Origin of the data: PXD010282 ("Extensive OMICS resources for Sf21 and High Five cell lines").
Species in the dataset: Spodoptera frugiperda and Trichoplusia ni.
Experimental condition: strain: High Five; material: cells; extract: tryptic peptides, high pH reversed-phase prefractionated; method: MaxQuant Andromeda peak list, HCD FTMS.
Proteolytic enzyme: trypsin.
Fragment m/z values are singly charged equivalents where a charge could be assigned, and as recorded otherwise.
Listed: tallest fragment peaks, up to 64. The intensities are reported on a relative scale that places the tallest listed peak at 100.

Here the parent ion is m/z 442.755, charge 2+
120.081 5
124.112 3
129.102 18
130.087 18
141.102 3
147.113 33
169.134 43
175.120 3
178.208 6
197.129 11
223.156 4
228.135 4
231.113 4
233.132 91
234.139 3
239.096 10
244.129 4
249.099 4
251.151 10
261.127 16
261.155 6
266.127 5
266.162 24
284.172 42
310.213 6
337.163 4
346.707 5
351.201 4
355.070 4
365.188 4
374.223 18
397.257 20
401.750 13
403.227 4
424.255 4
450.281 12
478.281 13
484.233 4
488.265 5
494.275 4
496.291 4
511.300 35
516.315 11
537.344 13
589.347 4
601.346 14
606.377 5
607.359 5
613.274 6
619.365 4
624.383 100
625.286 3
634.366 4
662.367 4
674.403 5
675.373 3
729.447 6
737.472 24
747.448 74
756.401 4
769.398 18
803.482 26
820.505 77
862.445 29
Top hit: M[Oxidation]LLNLHK
Probability correct: 65%
Competing matches: M[Oxidation]LINLHK (prob. 30%)
Neutral mass: 883.495 Da
Peak identities (best match):
120.081 5 ?
124.112 3 ?
129.102 18 y1-H2O
130.087 18 y1-NH3
141.102 3 ?
147.113 33 y1
169.134 43 ?
175.120 3 ?
178.208 6 ?
197.129 11 b2-CH4SO
223.156 4 int(LH-CO)
228.135 4 int(LN)
231.113 4 ?
233.132 91 a2
234.139 3 ?
239.096 10 ?
244.129 4 ?
249.099 4 ?
251.151 10 int(LH)
261.127 16 b2
261.155 6 ?
266.127 5 ?
266.162 24 y2-H2O
284.172 42 y2
310.213 6 b3-CH4SO
337.163 4 ?
346.707 5 ?
351.201 4 ?
355.070 4 ?
365.188 4 ?
374.223 18 ?
397.257 20 y3
401.750 13 ?
403.227 4 ?
424.255 4 b4-CH4SO
450.281 12 ?
478.281 13 int(LNLH)
484.233 4 ?
488.265 5 ?
494.275 4 y4-NH3
496.291 4 ?
511.300 35 y4
516.315 11 ?
537.344 13 b5-CH4SO
589.347 4 ?
601.346 14 b5
606.377 5 ?
607.359 5 y5-NH3
613.274 6 ?
619.365 4 ?
624.383 100 y5
625.286 3 ?
634.366 4 ?
662.367 4 ?
674.403 5 b6-CH4SO
675.373 3 ?
729.447 6 ?
737.472 24 y6
747.448 74 ?
756.401 4 ?
769.398 18 ?
803.482 26 ?
820.505 77 ?
862.445 29 ?